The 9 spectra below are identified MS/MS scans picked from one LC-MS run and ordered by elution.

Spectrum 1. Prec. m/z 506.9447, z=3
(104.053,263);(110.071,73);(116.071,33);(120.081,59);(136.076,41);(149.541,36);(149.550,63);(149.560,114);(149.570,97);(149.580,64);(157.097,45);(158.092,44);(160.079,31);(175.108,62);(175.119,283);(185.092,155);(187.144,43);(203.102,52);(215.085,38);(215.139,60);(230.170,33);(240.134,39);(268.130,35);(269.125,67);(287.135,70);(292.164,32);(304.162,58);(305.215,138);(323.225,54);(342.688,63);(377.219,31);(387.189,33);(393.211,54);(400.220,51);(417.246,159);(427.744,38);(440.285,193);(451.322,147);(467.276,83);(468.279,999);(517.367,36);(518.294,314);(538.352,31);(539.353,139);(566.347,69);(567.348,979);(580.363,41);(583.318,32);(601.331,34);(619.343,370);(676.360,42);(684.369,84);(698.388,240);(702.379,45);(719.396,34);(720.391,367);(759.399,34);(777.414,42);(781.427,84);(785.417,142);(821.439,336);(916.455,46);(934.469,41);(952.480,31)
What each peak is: 175.119 is y_1; 304.162 is y_2; 417.246 is y_3; 518.294 is y_4; 619.343 is y_5; 720.391 is y_6; 821.439 is y_7; 952.480 is y_8; 468.279 is b_1; 567.348 is b_2; 698.388 is b_3; 158.092 is y_1-NH3; 287.135 is y_2-NH3; 400.220 is y_3-NH3; 601.331 is y_5-H2O; 702.379 is y_6-H2O; 934.469 is y_8-H2O; 781.427 is b_4-H2O; 440.285 is a_1; 539.353 is a_2; 175.108 is int TT-CO; 185.092 is int TT-H2O; 187.144 is int TL-CO; 203.102 is int TT; 215.139 is int TL; 104.053 is immonium M; 136.076 is immonium Y; 305.215 is intact tag
Possible sequences: {"[TMTpro]-YVMTTTTLER": "99%"}
Mods: a TMTpro tag on the N-terminus | Chemical formula: C60[13C]7H112N14[15N]2O21S | Bond coverage: 9 of 9 | From protein: Eukaryotic translation initiation factor 2 subunit 1 (Eif2s1, Q6ZWX6) | Organism: Mus musculus | Neutral mass: 1517.812 Da | Order not shown by the fragments: none

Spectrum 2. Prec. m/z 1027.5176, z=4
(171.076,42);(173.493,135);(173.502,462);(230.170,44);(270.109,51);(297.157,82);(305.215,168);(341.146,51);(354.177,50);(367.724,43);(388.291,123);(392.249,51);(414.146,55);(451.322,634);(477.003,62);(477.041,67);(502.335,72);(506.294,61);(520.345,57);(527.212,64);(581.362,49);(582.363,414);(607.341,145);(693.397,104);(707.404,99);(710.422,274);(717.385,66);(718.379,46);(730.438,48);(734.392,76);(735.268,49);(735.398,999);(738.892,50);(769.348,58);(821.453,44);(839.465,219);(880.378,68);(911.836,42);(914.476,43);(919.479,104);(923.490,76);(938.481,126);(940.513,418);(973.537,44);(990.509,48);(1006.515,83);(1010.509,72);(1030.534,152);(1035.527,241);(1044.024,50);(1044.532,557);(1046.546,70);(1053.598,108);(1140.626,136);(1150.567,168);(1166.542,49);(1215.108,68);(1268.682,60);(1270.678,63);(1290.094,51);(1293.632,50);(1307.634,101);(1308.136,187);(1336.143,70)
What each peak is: 451.322 is y_1; 582.363 is y_2; 710.422 is y_3; 839.465 is y_4; 940.513 is y_5; 1053.598 is y_6; 1140.626 is y_7; 1268.682 is y_8; 1010.509 is y_17(2+); 392.249 is b_1; 506.294 is b_2; 607.341 is b_3; 735.398 is b_4; 919.479 is b_6; 1006.515 is b_7; 1166.542 is b_8; 1044.532 is b_14(2+); 1150.567 is b_16(2+); 1307.634 is b_20(2+); 1336.143 is b_21(2+); 693.397 is y_3-NH3; 821.453 is y_4-H2O; 923.490 is y_5-NH3; 738.892 is y_11-NH3(2+); 717.385 is b_4-H2O; 718.379 is b_4-NH3; 1035.527 is b_14-H2O(2+); 707.404 is a_4; 270.109 is int PDG; 297.157 is int PAQ; 341.146 is int PDGA; 354.177 is int GPAQ; 502.335 is int SK[TMTpro]-H2O; 520.345 is int SK[TMTpro]; 527.212 is int PDGAGE; 305.215 is intact tag; 1308.136 is b_20(2+) iso1
Possible sequences: {"[TMTpro]-SNTQPSSC[Carbamidomethyl]SSEVSK[TMTpro]PDGAGEGPAQSLTEQMK[TMTpro]": "99%"}
Mods: a TMTpro tag on the N-terminus, carbamidomethylation on C8, a TMTpro tag on K14 and a TMTpro tag on K31 | Chemical formula: C151[13C]21H283N41[15N]6O63S2 | Bond coverage: 19 of 30 | From protein: Sequestosome-1 (Sqstm1, Q64337) | Organism: Mus musculus | Neutral mass: 4106.041 Da | Order not shown by the fragments: P5-S6, S9-K14, P15-D16, G17-E20, P22-A23

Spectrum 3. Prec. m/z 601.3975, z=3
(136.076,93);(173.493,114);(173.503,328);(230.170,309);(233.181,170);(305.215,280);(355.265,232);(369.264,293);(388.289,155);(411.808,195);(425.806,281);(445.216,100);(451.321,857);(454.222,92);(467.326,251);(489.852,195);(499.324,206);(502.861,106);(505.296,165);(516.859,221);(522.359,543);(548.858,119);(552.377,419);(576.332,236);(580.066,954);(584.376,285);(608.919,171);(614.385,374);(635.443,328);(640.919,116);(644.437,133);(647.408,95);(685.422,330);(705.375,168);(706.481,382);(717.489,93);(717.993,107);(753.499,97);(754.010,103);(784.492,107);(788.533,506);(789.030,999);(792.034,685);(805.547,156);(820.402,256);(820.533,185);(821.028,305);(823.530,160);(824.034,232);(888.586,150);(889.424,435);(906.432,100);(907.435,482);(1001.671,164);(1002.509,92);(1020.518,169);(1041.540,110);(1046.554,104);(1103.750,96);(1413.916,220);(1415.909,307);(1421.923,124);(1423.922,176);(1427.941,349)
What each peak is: 451.321 is y_1; 522.359 is y_2; 635.443 is y_3; 706.481 is y_4; 805.547 is y_5; 369.264 is b_1(2+); 425.806 is b_2(2+); 499.324 is b_3(2+); 548.858 is b_4(2+); 584.376 is b_5(2+); 640.919 is b_6(2+); 888.586 is y_6-CH4SO; 1001.671 is y_7-CH4SO; 1103.750 is b_5-CH4SO; 580.066 is precursor-CH4SO(3+); 305.215 is intact tag
Possible sequences: {"[TMTpro]-K[TMTpro]LM[Oxidation]VALAK[TMTpro]": "99%"}
Mods: a TMTpro tag on the N-terminus, a TMTpro tag on K1, oxidation on M3 and a TMTpro tag on K8 | Chemical formula: C64[13C]21H151N13[15N]6O19S | Bond coverage: 7 of 7 | From protein: Annexin A2 (Anxa2, P07356) | Organism: Mus musculus | Neutral mass: 1801.171 Da | Order not shown by the fragments: none

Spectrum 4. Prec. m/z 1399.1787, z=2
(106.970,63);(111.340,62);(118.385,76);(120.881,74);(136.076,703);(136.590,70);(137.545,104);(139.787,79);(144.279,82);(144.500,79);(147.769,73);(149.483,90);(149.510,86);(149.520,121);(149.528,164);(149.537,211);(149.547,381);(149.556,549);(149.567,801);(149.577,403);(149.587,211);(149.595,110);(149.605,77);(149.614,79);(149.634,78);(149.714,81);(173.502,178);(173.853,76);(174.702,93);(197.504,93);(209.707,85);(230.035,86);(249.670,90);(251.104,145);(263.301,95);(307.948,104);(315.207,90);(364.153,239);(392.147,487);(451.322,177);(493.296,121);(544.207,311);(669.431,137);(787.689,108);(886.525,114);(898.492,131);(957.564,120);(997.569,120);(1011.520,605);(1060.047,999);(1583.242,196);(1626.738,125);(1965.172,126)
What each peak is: 451.322 is y_1; 669.431 is y_3; 898.492 is y_5; 997.569 is y_6; 1011.520 is y_20(2+); 1060.047 is y_21(2+); 392.147 is b_3; 364.153 is a_3; 136.076 is immonium Y
Possible sequences: {"[Acetyl]-ADYSTVPPPSSGSAGGGGGGVVNDAFK[TMTpro]": "90%"}
Mods: acetylation on the N-terminus and a TMTpro tag on K27 | Chemical formula: C115[13C]7H186N30[15N]2O43 | Bond coverage: 7 of 26 | From protein: Far upstream element-binding protein 1 (Fubp1, Q91WJ8) | Organism: Mus musculus | Neutral mass: 2796.343 Da | Order not shown by the fragments: A1-Y3, S4-V6, P8-V21, N23-D24, A25-F26

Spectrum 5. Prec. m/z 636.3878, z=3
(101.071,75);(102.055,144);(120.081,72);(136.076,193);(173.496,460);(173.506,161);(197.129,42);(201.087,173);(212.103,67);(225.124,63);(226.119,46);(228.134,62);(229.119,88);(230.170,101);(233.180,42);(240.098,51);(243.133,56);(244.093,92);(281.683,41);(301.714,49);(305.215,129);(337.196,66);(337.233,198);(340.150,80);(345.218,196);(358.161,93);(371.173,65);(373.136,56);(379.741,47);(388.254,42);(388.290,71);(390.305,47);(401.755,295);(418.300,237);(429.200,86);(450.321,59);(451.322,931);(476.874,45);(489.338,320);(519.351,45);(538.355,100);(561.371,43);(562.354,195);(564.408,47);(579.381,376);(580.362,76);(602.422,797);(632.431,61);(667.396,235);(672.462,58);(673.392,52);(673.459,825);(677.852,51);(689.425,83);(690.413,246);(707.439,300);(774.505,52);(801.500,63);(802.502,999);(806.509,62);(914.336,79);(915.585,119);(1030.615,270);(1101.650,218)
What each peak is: 451.322 is y_1; 579.381 is y_2; 707.439 is y_3; 806.509 is y_4; 418.300 is b_1; 489.338 is b_2; 602.422 is b_3; 673.459 is b_4; 802.502 is b_5; 915.585 is b_6; 1030.615 is b_7; 1101.650 is b_8; 561.371 is y_2-H2O; 562.354 is y_2-NH3; 281.683 is y_2-NH3(2+); 689.425 is y_3-H2O; 690.413 is y_3-NH3; 390.305 is a_1; 774.505 is a_5; 201.087 is int AE; 225.124 is int EL-H2O; 228.134 is int VQ; 229.119 is int LD; 243.133 is int EL; 340.150 is int ELD-H2O; 358.161 is int ELD; 429.200 is int AELD; 101.071 is immonium Q; 102.055 is immonium E; 305.215 is intact tag
Possible sequences: {"[TMTpro]-LALAELDAVQQK[TMTpro]": "99%"}
Mods: a TMTpro tag on the N-terminus and a TMTpro tag on K12 | Chemical formula: C73[13C]14H149N17[15N]4O25 | Bond coverage: 11 of 11 | From protein: Hyaluronan mediated motility receptor (Hmmr, Q00547) | Organism: Mus musculus | Neutral mass: 1906.142 Da | Order not shown by the fragments: none

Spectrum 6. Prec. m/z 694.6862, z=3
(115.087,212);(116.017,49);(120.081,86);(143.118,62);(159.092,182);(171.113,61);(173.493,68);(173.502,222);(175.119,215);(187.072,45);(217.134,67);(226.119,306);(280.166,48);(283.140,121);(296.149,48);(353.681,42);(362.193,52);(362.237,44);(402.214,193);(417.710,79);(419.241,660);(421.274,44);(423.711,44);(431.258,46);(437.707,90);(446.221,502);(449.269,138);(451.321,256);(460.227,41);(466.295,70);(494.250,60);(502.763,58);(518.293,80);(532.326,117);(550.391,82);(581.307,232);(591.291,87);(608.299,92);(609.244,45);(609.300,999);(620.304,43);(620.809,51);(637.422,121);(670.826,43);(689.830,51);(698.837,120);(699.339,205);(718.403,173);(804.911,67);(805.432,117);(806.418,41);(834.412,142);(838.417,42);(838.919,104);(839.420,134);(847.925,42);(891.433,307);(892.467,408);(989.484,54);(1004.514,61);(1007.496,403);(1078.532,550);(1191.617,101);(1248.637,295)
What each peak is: 175.119 is y_1; 419.241 is y_3; 532.326 is y_4; 718.403 is y_5; 805.432 is y_6; 892.467 is y_7; 1007.496 is y_8; 1078.532 is y_9; 1191.617 is y_10; 1248.637 is y_11; 362.237 is b_1; 449.269 is b_2; 609.300 is b_3; 834.412 is b_5; 891.433 is b_6; 1004.514 is b_7; 402.214 is y_3-NH3; 989.484 is y_8-H2O; 431.258 is b_2-H2O; 591.291 is b_3-H2O; 421.274 is a_2; 581.307 is a_3; 806.418 is a_5; 143.118 is int GL-CO; 171.113 is int GL; 187.072 is int AD; 226.119 is int PQ; 283.140 is int PQG; 120.081 is immonium F; 159.092 is immonium W
Possible sequences: {"[TMTpro]-GSC[Carbamidomethyl]PQGLADSSWIPFR": "99%"}
Mods: a TMTpro tag on the N-terminus and carbamidomethylation on C3 | Chemical formula: C86[13C]7H141N23[15N]2O27S | Bond coverage: 13 of 15 | From protein: C-type mannose receptor 2 (Mrc2, Q64449) | Organism: Mus musculus | Neutral mass: 2081.037 Da | Order not shown by the fragments: P4-Q5, P14-F15

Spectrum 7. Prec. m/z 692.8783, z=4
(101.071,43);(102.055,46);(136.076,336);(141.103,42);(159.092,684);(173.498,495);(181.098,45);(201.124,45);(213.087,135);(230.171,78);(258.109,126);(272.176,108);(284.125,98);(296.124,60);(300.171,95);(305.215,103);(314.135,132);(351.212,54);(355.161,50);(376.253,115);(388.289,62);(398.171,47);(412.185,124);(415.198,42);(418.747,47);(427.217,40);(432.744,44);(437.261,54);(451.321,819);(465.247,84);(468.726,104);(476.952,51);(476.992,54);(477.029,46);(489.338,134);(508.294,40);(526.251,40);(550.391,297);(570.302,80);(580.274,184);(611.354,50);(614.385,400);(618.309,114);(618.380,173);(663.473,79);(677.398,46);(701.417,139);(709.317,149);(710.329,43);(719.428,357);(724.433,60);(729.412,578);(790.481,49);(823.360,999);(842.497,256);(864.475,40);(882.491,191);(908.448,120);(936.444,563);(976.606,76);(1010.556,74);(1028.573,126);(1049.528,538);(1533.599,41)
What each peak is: 451.321 is y_1; 550.391 is y_2; 663.473 is y_3; 976.606 is y_6; 376.253 is b_1; 489.338 is b_2; 618.380 is b_3; 719.428 is b_4; 882.491 is b_5; 1010.556 is b_6; 701.417 is b_4-H2O; 864.475 is b_5-H2O; 258.109 is int AAD; 284.125 is int PDA; 296.124 is int PTD-H2O; 314.135 is int PTD; 101.071 is immonium Q; 102.055 is immonium E; 136.076 is immonium Y; 305.215 is intact tag
Possible sequences: {"[TMTpro]-AIETYQEAADLPDAPTDLVK[TMTpro]": "99%"}
Mods: a TMTpro tag on the N-terminus and a TMTpro tag on K20 | Chemical formula: C111[13C]14H200N24[15N]4O41 | Bond coverage: 10 of 19 | From protein: Aspartyl/asparaginyl beta-hydroxylase (Asph, Q8BSY0) | Organism: Mus musculus | Neutral mass: 2767.484 Da | Order not shown by the fragments: E7-A14, P15-D17

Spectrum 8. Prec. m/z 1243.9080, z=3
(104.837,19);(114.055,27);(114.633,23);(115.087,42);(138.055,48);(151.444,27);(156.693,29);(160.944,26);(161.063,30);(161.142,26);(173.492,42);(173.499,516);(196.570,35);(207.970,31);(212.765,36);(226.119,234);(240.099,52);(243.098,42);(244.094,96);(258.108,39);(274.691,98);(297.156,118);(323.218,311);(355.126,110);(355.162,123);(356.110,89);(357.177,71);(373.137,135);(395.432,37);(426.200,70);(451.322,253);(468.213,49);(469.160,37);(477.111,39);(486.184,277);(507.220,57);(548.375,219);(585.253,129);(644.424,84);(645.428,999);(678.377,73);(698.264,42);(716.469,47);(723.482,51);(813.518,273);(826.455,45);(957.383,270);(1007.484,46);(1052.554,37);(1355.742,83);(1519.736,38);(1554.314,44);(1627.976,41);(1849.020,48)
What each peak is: 451.322 is y_1; 548.375 is y_2; 274.691 is y_2(2+); 645.428 is y_3; 323.218 is y_3(2+); 716.469 is y_4; 813.518 is y_5; 1355.742 is y_10; 678.377 is y_10(2+); 826.455 is y_13(2+); 114.055 is b_1; 243.098 is b_2; 486.184 is b_4; 585.253 is b_5; 957.383 is b_8; 469.160 is b_4-NH3; 226.119 is int PQ; 240.099 is int EQ-H2O; 244.094 is int QD; 258.108 is int EQ; 297.156 is int PQA; 355.126 is int EQD-H2O; 355.162 is int EPQ; 357.177 is int NEL; 373.137 is int EQD; 426.200 is int EPQA
Possible sequences: {"[Acetyl]-AEQDVENELLDYDEDEEPQAPQESTPAPPK[TMTpro]": "90%"}
Mods: acetylation on the N-terminus and a TMTpro tag on K30 | Chemical formula: C153[13C]7H242N36[15N]2O64 | Bond coverage: 12 of 29 | From protein: ATP-dependent RNA helicase DDX39A (Ddx39a, Q8VDW0) | Organism: Mus musculus | Neutral mass: 3728.702 Da | Order not shown by the fragments: Q3-D4, E6-E8, L9-E17, P18-A20, P21-T25

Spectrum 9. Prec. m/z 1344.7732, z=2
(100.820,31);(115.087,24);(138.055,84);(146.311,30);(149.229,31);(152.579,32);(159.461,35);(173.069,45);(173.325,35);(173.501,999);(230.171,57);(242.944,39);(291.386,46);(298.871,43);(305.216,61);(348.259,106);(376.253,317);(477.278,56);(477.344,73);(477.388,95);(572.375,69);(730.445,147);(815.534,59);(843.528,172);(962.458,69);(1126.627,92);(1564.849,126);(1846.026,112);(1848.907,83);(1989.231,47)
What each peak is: 1126.627 is y_12; 1564.849 is y_16; 1846.026 is y_19; 376.253 is b_1; 572.375 is b_3; 730.445 is b_5; 843.528 is b_6; 348.259 is a_1; 815.534 is a_6; 305.216 is intact tag
Possible sequences: {"[TMTpro]-APVSALPLAPNNLGGGPIILGAESR": "90%"}
Mods: a TMTpro tag on the N-terminus | Chemical formula: C114[13C]7H203N31[15N]2O35 | Bond coverage: 6 of 24 | Neutral mass: 2687.532 Da | Order not shown by the fragments: P2-V3, S4-A5, P7-A9, P10-L13, G14-R25

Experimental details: The specimen is from Mus musculus. The enzyme used for digestion was trypsin. For these measurements the instrument was Orbitrap Fusion and fragmentation was done by HCD.